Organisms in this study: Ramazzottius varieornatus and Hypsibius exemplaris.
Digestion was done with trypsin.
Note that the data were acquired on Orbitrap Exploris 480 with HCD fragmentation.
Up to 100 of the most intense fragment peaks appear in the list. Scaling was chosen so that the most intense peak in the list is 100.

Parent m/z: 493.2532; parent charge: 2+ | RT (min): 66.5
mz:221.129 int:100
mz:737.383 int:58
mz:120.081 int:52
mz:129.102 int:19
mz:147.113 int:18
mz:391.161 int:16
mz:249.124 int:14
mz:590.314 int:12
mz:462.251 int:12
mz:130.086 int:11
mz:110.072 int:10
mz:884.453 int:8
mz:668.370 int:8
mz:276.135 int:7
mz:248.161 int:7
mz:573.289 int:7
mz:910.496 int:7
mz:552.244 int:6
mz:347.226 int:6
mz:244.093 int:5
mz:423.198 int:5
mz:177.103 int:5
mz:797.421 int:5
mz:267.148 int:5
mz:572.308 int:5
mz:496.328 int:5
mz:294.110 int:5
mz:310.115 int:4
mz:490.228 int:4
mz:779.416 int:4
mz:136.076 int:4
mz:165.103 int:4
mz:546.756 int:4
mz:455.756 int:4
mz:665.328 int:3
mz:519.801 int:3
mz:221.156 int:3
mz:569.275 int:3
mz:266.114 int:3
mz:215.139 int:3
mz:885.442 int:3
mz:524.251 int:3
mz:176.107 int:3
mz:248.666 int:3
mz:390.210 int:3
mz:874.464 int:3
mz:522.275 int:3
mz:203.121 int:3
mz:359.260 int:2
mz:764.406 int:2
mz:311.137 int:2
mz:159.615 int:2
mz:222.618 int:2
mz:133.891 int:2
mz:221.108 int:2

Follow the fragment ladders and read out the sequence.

Taking the precursor at m/z 493.2532 with its charge of 2+, we get a neutral mass of 984.492 Da.

Here is the y series, read from the C-terminus and starting from water plus a proton (19.018):
y1 147.113: +128.095 = K
y2 248.161: +101.048 = T
y3 347.226: +99.065 = V
y4 462.251: +115.025 = D
y5 590.314: +128.063 = Q
y6 737.383: +147.069 = F
y7 884.453: +147.070 = F
From the final y ion to the full peptide (MH+): 101.05 = T

The b series goes from the N-terminus, and its starting value is a proton (1.007):
b2 249.124: +248.117 = possibly F + T (order not shown)
b4 524.251: +275.127 = possibly F + Q, or K + M(+15.99) (order not shown)

Match = TFFQDVTK, mass (calc.) = 984.492 Da.

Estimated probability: 99%
Annotation:
Imm-F: 120.081
y1-18: 129.102
y1-17: 130.086
y1: 147.113
a2: 221.129
QD internal: 244.093
y2: 248.161
b2: 249.124
FQ internal: 276.135
y3: 347.226
FQD internal: 391.161
y4: 462.251
FQDV internal: 490.228
b4: 524.251
y5-18: 572.308
y5-17: 573.289
y5: 590.314
y6: 737.383
y7: 884.453